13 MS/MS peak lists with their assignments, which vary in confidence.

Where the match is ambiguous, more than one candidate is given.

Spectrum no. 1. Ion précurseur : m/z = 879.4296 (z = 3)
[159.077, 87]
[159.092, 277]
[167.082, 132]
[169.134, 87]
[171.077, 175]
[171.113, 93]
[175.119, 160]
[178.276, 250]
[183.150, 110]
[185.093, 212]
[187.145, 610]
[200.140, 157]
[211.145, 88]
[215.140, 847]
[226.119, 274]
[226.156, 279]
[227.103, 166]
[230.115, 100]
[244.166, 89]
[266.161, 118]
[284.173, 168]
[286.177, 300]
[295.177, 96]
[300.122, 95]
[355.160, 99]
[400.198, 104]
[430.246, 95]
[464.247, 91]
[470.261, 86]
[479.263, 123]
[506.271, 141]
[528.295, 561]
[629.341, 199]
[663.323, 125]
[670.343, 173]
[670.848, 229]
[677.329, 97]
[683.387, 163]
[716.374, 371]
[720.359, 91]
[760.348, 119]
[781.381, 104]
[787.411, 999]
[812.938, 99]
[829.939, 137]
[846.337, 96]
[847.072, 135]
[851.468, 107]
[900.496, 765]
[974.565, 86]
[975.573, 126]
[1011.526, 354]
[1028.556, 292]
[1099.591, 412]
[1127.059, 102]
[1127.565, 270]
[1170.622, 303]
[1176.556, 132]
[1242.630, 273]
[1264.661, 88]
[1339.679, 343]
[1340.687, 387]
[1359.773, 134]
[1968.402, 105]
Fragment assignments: [(284.17, "y2 +HK"), (528.30, "y4 +PF"), (629.34, "y5 +T"), (716.37, "y6 +S"), (787.41, "y7 +A"), (900.50, "y8 +L"), (1028.56, "y9 +Q"), (1099.59, "y10 +A"), (1170.62, "y11 +A"), (215.14, "b2 +TL"), (286.18, "b3 +A"), (470.26, "b5 +PS"), (266.16, "y2-H2O"), (1011.53, "y9-NH3"), (506.27, "y9-NH3²⁺"), (1340.69, "y13-H3PO4"), (670.85, "y13-H3PO4²⁺"), (720.36, "b15-H3PO4²⁺"), (760.35, "b15-H2O²⁺"), (187.15, "a2"), (159.08, "internal-AS"), (167.08, "internal-PS-H2O"), (185.09, "internal-PS"), (226.16, "internal-PK")]
Interpretation: TLAPSPKSPGDFTS(+79.97)AAQLASTPFHK
Probability: 0.55
Lower-ranked matches: TLAPSPKS(+79.97)PGDFTSAAQLASTPFHK (0.25); TLAPSPKSPGDFT(+79.97)SAAQLASTPFHK (0.15)
Localization is not certain.
Observed mass: 2635.267 Da

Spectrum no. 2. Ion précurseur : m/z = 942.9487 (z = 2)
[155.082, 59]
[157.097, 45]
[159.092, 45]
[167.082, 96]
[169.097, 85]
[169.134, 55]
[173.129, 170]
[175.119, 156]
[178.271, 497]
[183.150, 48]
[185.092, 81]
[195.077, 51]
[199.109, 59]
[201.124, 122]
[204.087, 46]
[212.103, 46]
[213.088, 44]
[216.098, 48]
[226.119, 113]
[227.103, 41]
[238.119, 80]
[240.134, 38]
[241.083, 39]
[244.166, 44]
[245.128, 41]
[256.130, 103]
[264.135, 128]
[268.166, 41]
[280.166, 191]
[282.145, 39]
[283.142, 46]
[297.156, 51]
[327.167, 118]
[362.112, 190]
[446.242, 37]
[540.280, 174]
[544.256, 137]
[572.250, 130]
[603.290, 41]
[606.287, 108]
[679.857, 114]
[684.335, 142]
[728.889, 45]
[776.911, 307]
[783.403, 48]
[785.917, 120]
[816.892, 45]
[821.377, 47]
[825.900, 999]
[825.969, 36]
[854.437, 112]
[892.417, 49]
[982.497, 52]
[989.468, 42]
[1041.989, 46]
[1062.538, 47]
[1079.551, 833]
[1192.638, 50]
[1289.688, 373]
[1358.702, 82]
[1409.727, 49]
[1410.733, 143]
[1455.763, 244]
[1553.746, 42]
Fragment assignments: [(175.12, "y1 +R"), (684.34, "y6"), (783.40, "y7 +V"), (854.44, "y8 +A"), (982.50, "y9 +Q"), (1079.55, "y10 +P"), (540.28, "y10²⁺"), (1192.64, "y11 +L"), (1289.69, "y12 +P"), (1553.75, "y14 +PS(+79.97)"), (825.90, "y15²⁺ +P"), (245.13, "y2-NH3"), (1358.70, "y13-H3PO4"), (679.86, "y13-H3PO4²⁺"), (1455.76, "y14-H3PO4"), (776.91, "y15-H3PO4²⁺"), (816.89, "y15-H2O²⁺"), (157.10, "internal-SP-CO"), (167.08, "internal-SP-H2O"), (185.09, "internal-SP"), (226.12, "internal-PQ"), (264.14, "internal-SPP-H2O"), (282.15, "internal-SPP"), (297.16, "internal-PQA"), (362.11, "internal-PPS(+79.97)"), (446.24, "internal-QAVF"), (572.25, "internal-PPS(+79.97)PL")]
Interpretation: FSPPS(+79.97)PLPQAVFSTSSR
Probability: 0.99
Lower-ranked matches: none
Observed mass: 1883.883 Da; Residues the ladder does not order: F1-S2, P4-S5, F12-S16

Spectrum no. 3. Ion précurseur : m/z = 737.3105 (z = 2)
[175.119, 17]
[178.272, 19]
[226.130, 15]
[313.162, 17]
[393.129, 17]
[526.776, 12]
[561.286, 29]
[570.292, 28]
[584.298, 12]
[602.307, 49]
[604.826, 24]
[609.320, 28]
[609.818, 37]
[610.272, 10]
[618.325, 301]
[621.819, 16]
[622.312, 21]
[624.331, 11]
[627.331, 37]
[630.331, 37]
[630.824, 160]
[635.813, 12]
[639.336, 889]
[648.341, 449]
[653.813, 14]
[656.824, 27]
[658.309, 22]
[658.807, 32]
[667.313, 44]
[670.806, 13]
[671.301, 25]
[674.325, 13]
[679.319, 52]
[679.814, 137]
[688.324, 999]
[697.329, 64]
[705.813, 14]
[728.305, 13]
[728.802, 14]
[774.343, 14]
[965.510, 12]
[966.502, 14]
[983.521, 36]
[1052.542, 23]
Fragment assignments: [(175.12, "y1 +R"), (602.31, "y5"), (983.52, "y8 +PQR"), (653.81, "y10²⁺ +RS(+79.97)"), (584.30, "y5-H2O"), (965.51, "y8-H2O"), (966.50, "y8-NH3"), (1052.54, "y9-H3PO4"), (526.78, "y9-H3PO4²⁺"), (604.83, "y10-H3PO4²⁺"), (226.13, "b2-H3PO4"), (393.13, "b3-H3PO4"), (774.34, "b6-H3PO4"), (688.32, "precursor-H3PO4²⁺"), (728.31, "precursor-H2O²⁺"), (728.80, "precursor-NH3²⁺")]
Interpretation: S(+79.97)RS(+79.97)PQRPGWSR
Probability: 0.99
Lower-ranked matches: none
Observed mass: 1472.606 Da; Residues the ladder does not order: R2-S3, P4-R6, P7-S10

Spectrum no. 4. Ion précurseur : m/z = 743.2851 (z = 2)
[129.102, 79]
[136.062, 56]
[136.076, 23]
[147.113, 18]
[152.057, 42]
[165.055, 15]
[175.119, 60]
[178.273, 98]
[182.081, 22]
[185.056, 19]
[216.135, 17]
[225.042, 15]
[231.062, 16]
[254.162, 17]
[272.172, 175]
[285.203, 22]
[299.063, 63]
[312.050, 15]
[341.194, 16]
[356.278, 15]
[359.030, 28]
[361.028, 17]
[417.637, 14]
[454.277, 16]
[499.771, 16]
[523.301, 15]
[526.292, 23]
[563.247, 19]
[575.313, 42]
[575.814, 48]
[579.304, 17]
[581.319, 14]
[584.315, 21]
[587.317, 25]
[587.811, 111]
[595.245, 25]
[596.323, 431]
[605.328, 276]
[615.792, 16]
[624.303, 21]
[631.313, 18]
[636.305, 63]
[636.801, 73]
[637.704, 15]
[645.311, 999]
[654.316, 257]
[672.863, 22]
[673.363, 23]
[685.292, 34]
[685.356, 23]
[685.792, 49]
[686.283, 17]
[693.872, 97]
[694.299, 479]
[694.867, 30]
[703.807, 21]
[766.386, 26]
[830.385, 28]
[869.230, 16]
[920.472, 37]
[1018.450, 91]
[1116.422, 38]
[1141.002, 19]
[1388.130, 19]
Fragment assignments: none made
Interpretation: unidentified
Observed mass: 1484.556 Da

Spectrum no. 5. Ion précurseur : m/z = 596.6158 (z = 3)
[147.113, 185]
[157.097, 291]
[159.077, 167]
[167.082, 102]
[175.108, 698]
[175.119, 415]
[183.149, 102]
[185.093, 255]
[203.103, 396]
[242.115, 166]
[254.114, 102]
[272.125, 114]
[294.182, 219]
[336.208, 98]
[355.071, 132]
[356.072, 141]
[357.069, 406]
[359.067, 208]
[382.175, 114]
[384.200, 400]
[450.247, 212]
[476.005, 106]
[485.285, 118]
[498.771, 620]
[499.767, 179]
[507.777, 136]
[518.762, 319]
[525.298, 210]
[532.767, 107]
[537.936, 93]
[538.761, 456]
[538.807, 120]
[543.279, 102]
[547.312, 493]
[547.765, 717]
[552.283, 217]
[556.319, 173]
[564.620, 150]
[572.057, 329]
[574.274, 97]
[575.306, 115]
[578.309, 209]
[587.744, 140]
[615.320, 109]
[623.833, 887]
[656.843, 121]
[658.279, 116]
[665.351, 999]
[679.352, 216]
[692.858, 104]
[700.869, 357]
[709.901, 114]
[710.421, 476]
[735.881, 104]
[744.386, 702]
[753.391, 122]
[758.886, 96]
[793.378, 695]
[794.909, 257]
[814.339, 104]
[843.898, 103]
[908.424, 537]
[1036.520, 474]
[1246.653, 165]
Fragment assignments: [(175.12, "y1 +R"), (450.25, "y3 +QF"), (578.31, "y4 +Q"), (679.35, "y5 +T"), (908.42, "y7 +DN"), (1036.52, "y8 +K"), (518.76, "y8²⁺"), (575.31, "y9²⁺ +L"), (1246.65, "y10 +P"), (623.83, "y10²⁺"), (843.90, "y14²⁺"), (203.10, "b2 +TT"), (615.32, "y10-NH3²⁺"), (665.35, "y11-H3PO4²⁺"), (700.87, "y12-H3PO4²⁺"), (744.39, "y13-H3PO4²⁺"), (794.91, "y14-H3PO4²⁺"), (185.09, "b2-H2O"), (272.13, "b3-H2O"), (175.11, "a2"), (159.08, "internal-SA")]
Interpretation: TTSAT(+79.97)PLKDNTQQFR
Probability: 0.98
Lower-ranked matches: none
Observed mass: 1786.826 Da; Residues the ladder does not order: S3-T5, D9-N10, Q13-F14

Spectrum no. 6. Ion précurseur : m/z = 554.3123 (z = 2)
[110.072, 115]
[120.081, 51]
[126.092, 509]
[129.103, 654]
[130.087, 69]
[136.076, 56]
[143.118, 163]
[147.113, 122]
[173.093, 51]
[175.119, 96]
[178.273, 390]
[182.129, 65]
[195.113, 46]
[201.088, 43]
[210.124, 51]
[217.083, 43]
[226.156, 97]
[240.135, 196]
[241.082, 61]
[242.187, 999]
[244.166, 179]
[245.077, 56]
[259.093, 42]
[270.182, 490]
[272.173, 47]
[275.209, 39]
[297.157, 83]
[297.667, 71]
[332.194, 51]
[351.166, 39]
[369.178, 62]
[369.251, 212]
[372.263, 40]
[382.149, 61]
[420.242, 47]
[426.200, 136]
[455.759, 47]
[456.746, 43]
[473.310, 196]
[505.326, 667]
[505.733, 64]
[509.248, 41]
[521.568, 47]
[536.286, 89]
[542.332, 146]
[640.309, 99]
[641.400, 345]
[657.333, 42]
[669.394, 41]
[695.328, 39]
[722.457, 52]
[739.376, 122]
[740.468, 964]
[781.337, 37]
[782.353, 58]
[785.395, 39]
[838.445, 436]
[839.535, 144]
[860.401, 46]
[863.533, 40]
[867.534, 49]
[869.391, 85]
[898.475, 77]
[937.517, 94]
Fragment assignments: none made
Interpretation: none found
Observed mass: 1106.610 Da

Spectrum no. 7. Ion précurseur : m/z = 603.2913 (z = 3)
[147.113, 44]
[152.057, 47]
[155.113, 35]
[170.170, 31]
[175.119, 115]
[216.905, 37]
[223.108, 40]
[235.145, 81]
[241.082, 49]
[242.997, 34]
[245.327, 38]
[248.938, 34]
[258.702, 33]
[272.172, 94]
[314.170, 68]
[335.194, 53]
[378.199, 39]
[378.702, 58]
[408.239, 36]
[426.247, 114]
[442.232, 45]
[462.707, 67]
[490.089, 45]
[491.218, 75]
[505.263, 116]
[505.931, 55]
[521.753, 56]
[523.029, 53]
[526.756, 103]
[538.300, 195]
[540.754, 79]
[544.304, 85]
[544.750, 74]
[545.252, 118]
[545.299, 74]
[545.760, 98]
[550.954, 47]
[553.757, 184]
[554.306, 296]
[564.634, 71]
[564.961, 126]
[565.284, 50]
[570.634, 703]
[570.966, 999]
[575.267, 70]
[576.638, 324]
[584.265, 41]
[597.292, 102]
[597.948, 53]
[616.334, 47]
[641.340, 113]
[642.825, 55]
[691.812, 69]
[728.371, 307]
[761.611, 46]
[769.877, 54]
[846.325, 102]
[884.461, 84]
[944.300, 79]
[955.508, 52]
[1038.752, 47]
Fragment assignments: [(175.12, "y1 +R"), (426.25, "y4 +PPG"), (554.31, "y6 +GA"), (641.34, "y7 +S"), (728.37, "y8 +S"), (884.46, "y10 +GV"), (462.71, "b8²⁺"), (491.22, "b9²⁺ +G"), (540.75, "b10²⁺ +V"), (584.27, "b11²⁺ +S"), (691.81, "b14²⁺ +SGA"), (408.24, "y4-H2O"), (314.17, "b6-H3PO4²⁺"), (378.20, "b7-H3PO4²⁺"), (442.23, "b9-H3PO4²⁺"), (575.27, "b11-H2O²⁺"), (642.83, "b14-H3PO4²⁺"), (570.63, "precursor-H3PO4³⁺"), (597.29, "precursor-H2O³⁺"), (570.97, "precursor-H3PO4³⁺+i")]
Interpretation: SSARRS(+79.97)QAGVSSGAPPGR
Probability: 0.45
Lower-ranked matches: SS(+79.97)ARRSQAGVSSGAPPGR (0.30); S(+79.97)SARRSQAGVSSGAPPGR (0.25)
Localization is not certain.
Observed mass: 1806.852 Da

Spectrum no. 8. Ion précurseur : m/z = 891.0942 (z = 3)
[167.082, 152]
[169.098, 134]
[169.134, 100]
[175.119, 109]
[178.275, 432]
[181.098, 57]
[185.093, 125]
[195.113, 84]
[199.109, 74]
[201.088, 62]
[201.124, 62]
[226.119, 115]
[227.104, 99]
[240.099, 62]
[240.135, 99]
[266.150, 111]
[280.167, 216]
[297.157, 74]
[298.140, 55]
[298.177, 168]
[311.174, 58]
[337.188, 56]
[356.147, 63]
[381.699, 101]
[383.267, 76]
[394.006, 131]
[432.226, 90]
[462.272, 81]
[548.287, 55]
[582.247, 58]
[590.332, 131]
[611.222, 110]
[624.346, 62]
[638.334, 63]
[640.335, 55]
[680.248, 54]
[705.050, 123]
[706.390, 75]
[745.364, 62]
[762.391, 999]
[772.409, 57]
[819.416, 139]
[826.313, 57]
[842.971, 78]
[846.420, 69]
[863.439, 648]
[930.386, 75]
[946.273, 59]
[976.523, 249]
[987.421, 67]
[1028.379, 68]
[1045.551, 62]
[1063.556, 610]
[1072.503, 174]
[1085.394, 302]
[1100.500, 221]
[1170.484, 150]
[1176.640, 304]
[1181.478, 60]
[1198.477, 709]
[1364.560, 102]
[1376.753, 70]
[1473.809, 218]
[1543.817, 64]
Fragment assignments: [(175.12, "y1 +R"), (762.39, "y6"), (381.70, "y6²⁺"), (863.44, "y7 +T"), (432.23, "y7²⁺"), (976.52, "y8 +L"), (1063.56, "y9 +S"), (1176.64, "y10 +L"), (1376.75, "y12 +SL"), (1473.81, "y13 +P"), (611.22, "b5"), (826.31, "b7 +SQ"), (1028.38, "b9 +SD"), (1085.39, "b10 +G"), (1198.48, "b11 +L"), (745.36, "y6-NH3"), (846.42, "y7-NH3"), (1045.55, "y9-H2O"), (680.25, "b6-H2O"), (930.39, "b9-H3PO4"), (987.42, "b10-H3PO4"), (1100.50, "b11-H3PO4"), (1364.56, "b13-H2O"), (1170.48, "a11"), (167.08, "internal-PS-H2O"), (169.10, "internal-PA"), (181.10, "internal-TP-H2O"), (185.09, "internal-PS"), (199.11, "internal-TP"), (201.09, "internal-EA"), (201.12, "internal-SL"), (280.17, "internal-LPS-H2O"), (297.16, "internal-PAQ"), (298.18, "internal-LPS")]
Interpretation: RS(+79.97)SEASQSDGLPSLLSLTPAQQYR
Probability: 0.50
Lower-ranked matches: RSS(+79.97)EASQSDGLPSLLSLTPAQQYR (0.45)
Localization is not certain.
Observed mass: 2670.261 Da

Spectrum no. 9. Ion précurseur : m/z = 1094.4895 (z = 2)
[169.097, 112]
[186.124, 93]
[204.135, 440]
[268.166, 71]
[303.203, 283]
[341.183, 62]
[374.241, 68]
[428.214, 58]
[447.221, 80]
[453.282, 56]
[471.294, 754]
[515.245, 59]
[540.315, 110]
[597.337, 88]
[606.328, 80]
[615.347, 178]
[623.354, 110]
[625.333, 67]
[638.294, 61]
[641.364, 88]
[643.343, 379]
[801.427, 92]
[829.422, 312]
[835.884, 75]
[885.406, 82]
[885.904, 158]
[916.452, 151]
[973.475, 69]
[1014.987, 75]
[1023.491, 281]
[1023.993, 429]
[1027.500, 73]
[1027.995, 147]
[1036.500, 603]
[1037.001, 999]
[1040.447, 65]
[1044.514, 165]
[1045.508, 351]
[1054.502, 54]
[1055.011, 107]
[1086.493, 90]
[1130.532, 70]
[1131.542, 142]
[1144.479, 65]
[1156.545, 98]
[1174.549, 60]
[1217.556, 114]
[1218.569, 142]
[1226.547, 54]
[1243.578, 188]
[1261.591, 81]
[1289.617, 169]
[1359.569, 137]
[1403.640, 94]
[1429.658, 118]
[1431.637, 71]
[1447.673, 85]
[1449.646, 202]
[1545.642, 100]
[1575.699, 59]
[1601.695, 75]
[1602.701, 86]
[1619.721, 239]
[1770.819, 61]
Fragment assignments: [(204.14, "y2 +GK"), (303.20, "y3 +V"), (374.24, "y4 +A"), (471.29, "y5 +P"), (638.29, "y6 +S(+79.97)"), (1144.48, "y11"), (1359.57, "y14 +SGA"), (1545.64, "y15 +W"), (447.22, "b5"), (643.34, "b7 +PV"), (829.42, "b8 +W"), (916.45, "b9 +S"), (973.48, "b10 +G"), (1044.51, "b11 +A"), (1131.54, "b12 +S"), (1218.57, "b13 +S"), (1289.62, "b14 +A"), (1449.65, "b15 +C(+57.02)"), (186.12, "y2-H2O"), (540.32, "y6-H3PO4"), (641.36, "y7-H3PO4"), (1174.55, "y13-H3PO4"), (1261.59, "y14-H3PO4"), (1447.67, "y15-H3PO4"), (625.33, "b7-H2O"), (1431.64, "b15-H2O"), (1619.72, "b17-H3PO4"), (615.35, "a7"), (801.43, "a8"), (1045.51, "precursor-H3PO4²⁺"), (169.10, "internal-PA"), (268.17, "internal-PAV"), (341.18, "internal-SGPV")]
Interpretation: KSSSGPVWSGASSAC(+57.02)TS(+79.97)PAVGK
Probability: 0.99
Lower-ranked matches: none
Observed mass: 2186.964 Da; Residues the ladder does not order: K1-G5, P6-V7, G21-K22

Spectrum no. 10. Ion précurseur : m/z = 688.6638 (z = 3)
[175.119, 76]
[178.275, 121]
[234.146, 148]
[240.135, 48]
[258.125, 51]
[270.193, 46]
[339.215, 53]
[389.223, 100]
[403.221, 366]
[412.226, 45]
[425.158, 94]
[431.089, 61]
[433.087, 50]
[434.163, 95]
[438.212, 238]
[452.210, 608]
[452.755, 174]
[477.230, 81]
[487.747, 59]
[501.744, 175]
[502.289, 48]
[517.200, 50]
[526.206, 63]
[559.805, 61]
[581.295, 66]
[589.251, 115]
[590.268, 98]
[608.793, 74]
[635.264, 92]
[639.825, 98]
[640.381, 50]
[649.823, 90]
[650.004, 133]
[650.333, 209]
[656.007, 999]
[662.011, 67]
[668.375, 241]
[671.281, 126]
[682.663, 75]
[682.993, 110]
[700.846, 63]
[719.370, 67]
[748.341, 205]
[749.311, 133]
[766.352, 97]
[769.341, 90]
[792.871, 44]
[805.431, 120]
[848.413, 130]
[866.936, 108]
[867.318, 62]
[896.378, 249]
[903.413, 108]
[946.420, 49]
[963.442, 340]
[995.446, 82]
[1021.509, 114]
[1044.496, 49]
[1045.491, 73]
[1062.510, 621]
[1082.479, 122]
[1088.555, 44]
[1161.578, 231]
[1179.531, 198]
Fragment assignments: [(234.15, "y2 +SK"), (477.23, "y4 +NE"), (719.37, "y6 +NK"), (848.41, "y7 +E"), (963.44, "y8 +D"), (1062.51, "y9 +V"), (1161.58, "y10 +V"), (581.30, "y10²⁺"), (649.82, "y11²⁺ +H"), (270.19, "b2 +RL"), (766.35, "b6"), (903.41, "b7 +H"), (452.21, "b7²⁺"), (501.74, "b8²⁺ +V"), (608.79, "b10²⁺ +VD"), (946.42, "y8-NH3"), (1044.50, "y9-H2O"), (1045.49, "y9-NH3"), (339.22, "b3-H3PO4"), (668.38, "b6-H3PO4"), (748.34, "b6-H2O"), (805.43, "b7-H3PO4"), (403.22, "b7-H3PO4²⁺"), (452.76, "b8-H3PO4²⁺"), (502.29, "b9-H3PO4²⁺"), (559.81, "b10-H3PO4²⁺"), (866.94, "b15-H3PO4²⁺"), (656.01, "precursor-H3PO4³⁺"), (682.66, "precursor-H2O³⁺"), (682.99, "precursor-NH3³⁺")]
Interpretation: RLS(+79.97)ESLHVVDENKNESK
Probability: 0.95
Lower-ranked matches: RLSES(+79.97)LHVVDENKNESK (0.05)
Localization is not certain.
Observed mass: 2062.970 Da; Residues the ladder does not order: R1-L2, S3-L6, N12-K13, N14-E15, S16-K17

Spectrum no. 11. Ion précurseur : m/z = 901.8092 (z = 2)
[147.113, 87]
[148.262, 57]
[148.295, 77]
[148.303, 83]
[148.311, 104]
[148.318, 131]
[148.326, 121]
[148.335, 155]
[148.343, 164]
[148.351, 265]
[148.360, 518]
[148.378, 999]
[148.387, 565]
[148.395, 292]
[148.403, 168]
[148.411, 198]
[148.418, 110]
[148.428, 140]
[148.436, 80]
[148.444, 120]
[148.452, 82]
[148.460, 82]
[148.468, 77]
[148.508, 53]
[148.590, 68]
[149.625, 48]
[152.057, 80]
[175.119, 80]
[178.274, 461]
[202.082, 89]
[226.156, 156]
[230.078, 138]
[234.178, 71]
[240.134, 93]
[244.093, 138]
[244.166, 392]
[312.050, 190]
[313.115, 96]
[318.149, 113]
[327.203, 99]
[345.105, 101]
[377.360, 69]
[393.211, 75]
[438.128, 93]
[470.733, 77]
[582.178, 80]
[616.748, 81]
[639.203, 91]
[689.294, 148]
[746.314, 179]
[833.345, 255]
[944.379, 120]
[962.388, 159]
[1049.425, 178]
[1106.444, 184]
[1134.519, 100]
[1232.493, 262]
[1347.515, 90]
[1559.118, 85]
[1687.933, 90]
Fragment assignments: [(147.11, "y1 +K"), (244.17, "y2 +P"), (689.29, "y5 +Y(+79.97)TT"), (746.31, "y6 +G"), (833.35, "y7 +S"), (962.39, "y8 +E"), (1049.43, "y9 +S"), (1106.44, "y10 +G"), (244.09, "b3 +GAD"), (226.16, "y2-H2O"), (327.20, "y3-H2O"), (944.38, "y8-H2O"), (1232.49, "y12-H3PO4"), (616.75, "y12-H3PO4²⁺"), (1347.52, "y13-H3PO4"), (345.11, "internal-DND")]
Interpretation: GADNDGS(+79.97)GSESGY(+79.97)TTPK
Probability: 0.80
Lower-ranked matches: GADNDGS(+79.97)GSESGYTT(+79.97)PK (0.15)
Localization is not certain.
Observed mass: 1801.604 Da

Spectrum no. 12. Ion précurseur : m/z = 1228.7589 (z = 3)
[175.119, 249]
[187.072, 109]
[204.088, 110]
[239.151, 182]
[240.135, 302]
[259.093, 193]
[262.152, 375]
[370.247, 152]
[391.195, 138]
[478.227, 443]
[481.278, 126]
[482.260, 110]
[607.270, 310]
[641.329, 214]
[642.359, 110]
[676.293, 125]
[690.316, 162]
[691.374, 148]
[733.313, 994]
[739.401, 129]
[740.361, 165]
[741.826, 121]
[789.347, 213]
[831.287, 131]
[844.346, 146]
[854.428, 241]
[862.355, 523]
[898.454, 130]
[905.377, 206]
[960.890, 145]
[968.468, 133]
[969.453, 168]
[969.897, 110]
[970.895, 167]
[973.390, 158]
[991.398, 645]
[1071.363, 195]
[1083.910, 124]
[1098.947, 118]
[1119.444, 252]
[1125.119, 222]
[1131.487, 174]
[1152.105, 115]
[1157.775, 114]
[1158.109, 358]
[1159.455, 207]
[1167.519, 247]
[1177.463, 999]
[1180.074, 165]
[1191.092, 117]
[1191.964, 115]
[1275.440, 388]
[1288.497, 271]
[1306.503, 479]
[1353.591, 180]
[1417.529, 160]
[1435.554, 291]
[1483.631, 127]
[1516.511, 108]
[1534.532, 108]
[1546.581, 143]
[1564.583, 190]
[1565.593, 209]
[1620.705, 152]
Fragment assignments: none made
Interpretation: unknown
Observed mass: 3683.255 Da

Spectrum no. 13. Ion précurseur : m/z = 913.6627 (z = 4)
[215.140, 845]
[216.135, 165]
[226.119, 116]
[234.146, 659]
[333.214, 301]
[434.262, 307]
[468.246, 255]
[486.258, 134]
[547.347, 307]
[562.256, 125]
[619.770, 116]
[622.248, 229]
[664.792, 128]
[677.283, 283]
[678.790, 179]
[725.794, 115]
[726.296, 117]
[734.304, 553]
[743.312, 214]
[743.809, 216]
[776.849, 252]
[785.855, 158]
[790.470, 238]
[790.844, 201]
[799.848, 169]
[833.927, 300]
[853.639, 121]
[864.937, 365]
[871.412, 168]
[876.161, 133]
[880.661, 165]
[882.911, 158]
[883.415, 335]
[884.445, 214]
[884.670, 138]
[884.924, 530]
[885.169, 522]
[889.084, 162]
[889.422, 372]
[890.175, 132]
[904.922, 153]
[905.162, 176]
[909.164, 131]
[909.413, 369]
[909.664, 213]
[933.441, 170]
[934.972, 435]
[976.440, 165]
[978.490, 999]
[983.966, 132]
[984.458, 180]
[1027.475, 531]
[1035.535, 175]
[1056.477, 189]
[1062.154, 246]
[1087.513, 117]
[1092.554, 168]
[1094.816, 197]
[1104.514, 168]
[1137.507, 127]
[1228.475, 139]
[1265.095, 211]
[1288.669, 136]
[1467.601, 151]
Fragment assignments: none made
Interpretation: unknown
Observed mass: 3650.622 Da

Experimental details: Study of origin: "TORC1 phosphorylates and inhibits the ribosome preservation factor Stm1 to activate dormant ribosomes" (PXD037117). Organisms in this study: Saccharomyces cerevisiae and Homo sapiens. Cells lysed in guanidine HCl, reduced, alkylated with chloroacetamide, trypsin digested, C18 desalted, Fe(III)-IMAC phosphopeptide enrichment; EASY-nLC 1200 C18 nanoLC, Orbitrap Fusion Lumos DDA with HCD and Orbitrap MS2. The instrument was Orbitrap Fusion Lumos.